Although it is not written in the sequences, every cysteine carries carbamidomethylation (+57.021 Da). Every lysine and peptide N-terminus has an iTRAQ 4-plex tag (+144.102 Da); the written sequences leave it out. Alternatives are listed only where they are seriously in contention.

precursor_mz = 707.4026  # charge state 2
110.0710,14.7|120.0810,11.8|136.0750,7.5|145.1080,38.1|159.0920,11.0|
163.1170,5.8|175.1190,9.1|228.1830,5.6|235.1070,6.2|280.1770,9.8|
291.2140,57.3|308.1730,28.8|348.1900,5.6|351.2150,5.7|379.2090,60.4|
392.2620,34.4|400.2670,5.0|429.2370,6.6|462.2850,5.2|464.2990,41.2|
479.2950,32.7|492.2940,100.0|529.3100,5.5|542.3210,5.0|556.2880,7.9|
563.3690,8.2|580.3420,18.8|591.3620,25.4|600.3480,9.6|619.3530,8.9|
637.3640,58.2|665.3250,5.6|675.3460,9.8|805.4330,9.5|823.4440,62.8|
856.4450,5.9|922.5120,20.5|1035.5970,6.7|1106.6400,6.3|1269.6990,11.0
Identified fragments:
mz,ion
291.2140,y1 +K
392.2620,y2 +T
479.2950,y3 +S
580.3420,y4 +T
637.3640,y5 +G
823.4440,y6 +W
922.5120,y7 +V
1035.5970,y8 +L
1106.6400,y9 +A
308.1730,b1 +Y
379.2090,b2 +A
492.2940,b3 +L
591.3620,b4 +V
619.3530,y5-18
805.4330,y6-18
280.1770,a1
351.2150,a2
464.2990,a3
563.3690,a4
136.0750,imm Y
159.0920,imm W
145.1080,intact tag
Sequence: YALVWGTSTK, 99%
Formula: C61[13C]6H104N14[15N]2O17
Mass error: -0.1 ppm
Share of listed intensity explained: 83%
Backbone bonds with an ion: 9 of 9
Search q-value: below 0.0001
Protein: Developmentally-regulated GTP-binding protein 2 (Drg2, Q9QXB9)
Protein positions: 332-341
Organism: Mus musculus
Order taken from the database: none

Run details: Sample from Mus musculus. Experimental condition: material: sperm; itraq mix: Cmtm4 knockout and wild type. Digestion: trypsin. Mass spectrometer used: Q Exactive.